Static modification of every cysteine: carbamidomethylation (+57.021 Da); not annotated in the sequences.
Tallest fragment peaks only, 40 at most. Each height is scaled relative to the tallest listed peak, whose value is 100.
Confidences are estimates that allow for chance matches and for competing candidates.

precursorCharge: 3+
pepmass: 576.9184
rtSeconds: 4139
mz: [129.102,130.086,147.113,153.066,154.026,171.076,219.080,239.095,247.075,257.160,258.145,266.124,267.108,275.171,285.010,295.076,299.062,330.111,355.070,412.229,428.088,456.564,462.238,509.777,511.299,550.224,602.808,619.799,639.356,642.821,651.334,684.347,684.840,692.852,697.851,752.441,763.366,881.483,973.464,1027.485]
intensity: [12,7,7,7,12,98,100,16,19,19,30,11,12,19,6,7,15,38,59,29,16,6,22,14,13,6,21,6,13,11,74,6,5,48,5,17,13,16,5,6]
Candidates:
#1 DMT[+79.9663]PGEHELQVHQK [high]
Modifications: phosphorylation on T3 | Chemical formula: C69H110N21O27PS | Calculated mass: 1727.7338 Da | Error: -0.3 ppm | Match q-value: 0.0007 | Source protein: Dynein heavy chain 1, axonemal (CELE_Y77E11A.7, U4PEX3) | Organism: Caenorhabditis elegans | Stretches of unproven order: D1-M2, G5-E6
Peak assignments: y1 +K 147.113, y2 +Q 275.171, y3 +H 412.229, y4 +V 511.299, y5 +Q 639.356, y6 +L 752.441, y7 +E 881.483, y8^2+ +H 509.777, y10^2+ +GE 602.808, y11^2+ +P 651.334, b2 +DM 247.075, b3 +T[+79.9663] 428.088, y1-H2O 129.102, y1-NH3 130.086, y2-H2O 257.160, y2-NH3 258.145, y11-NH3^2+ 642.821, y12-H3PO4^2+ 692.852, b3-H3PO4 330.111, a2 219.080, HQ internal 266.124, EH internal 267.108, PGEHE internal 550.224

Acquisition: Organism: Caenorhabditis elegans. Sample details: material: whole animals, neuronal proteins labelled by TurboID; genotype: pkc-1(nj3) loss of function; pan-neuronal TurboID; time: young adult; extract: streptavidin-enriched proteins, phosphopeptides. The proteins had been digested by trypsin. Mass spectrometer: Q Exactive HF. Fragmentation method: HCD.